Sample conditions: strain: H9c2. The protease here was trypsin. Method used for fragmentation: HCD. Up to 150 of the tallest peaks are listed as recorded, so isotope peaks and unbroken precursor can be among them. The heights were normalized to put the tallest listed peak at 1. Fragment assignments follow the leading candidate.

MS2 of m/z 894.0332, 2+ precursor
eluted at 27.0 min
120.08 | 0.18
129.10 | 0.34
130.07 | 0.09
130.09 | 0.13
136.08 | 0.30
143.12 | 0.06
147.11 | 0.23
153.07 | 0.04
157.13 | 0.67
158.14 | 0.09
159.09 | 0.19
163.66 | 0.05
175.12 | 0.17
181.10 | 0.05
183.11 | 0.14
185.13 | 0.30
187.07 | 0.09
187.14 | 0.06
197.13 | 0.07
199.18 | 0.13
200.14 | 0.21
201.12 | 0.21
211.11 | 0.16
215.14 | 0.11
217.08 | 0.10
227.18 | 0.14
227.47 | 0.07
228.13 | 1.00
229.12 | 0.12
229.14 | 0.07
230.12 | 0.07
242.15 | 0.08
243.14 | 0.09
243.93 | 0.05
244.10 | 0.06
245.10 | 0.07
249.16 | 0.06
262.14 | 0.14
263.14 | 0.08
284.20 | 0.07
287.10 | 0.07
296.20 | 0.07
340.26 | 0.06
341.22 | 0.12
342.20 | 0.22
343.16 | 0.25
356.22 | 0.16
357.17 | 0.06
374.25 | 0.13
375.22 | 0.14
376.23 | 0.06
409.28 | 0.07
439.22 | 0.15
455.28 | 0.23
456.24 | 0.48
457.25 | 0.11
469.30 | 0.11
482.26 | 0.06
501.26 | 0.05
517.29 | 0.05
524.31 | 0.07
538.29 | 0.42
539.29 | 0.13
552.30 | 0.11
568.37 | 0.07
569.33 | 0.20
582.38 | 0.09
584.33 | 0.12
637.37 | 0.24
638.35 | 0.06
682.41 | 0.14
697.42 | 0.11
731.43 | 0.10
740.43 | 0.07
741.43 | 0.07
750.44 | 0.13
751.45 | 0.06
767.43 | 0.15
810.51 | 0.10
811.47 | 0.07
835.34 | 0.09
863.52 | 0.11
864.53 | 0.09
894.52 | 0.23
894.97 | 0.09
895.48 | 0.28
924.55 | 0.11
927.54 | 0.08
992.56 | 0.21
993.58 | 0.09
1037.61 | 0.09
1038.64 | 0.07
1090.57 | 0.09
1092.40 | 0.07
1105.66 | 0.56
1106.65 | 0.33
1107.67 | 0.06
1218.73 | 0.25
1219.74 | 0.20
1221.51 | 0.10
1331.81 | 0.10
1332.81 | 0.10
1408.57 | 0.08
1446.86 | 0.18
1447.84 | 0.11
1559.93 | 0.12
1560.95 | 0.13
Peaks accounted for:
y1-H2O 129.10
y1-NH3 130.09
imm(Y) 136.08
y1 147.11
internal-LI-CO 199.18
a2 200.14
internal-LD-CO 201.12
b2-NH3 211.11
internal-LE-CO 215.14
internal-LI 227.18
b2 228.13
internal-LD 229.12
internal-LE 243.14
y2 262.14
internal-VY 263.14
internal-LIL 340.26
b3 341.22
internal-LDL 342.20
internal-NLD 343.16
internal-ILE 356.22
y3 375.22
internal-LVY 376.23
b4-NH3 439.22
internal-LDLI 455.28
b4 456.24
internal-LILE 469.30
y4 538.29
y4 iso1 539.29
b5-NH3 552.30
b5 569.33
y5 637.37
b6 682.41
y6 750.44
y6 iso1 751.45
y7 863.52
y7 iso1 864.53
b8 924.55
y8 992.56
b9 1037.61
y9 1105.66
y9 iso1 1106.65
y10 1218.73
y10 iso1 1219.74
y11 1331.81
y11 iso1 1332.81
y12 1446.86
y13 1559.93
Match: INLDLILELLVYLDK
Conf.: very high, 99%
Lower-ranked matches: n/a
Modifications: none
Elemental formula: C85H143N17O24
Theoretical neutral mass: 1786.0492 Da
Precursor error: +1.5 ppm
Intensity explained: 60%
Bonds covered: 13 of 14
Neutral mass: 1786.052 Da
Stretches of unproven order: I1-N2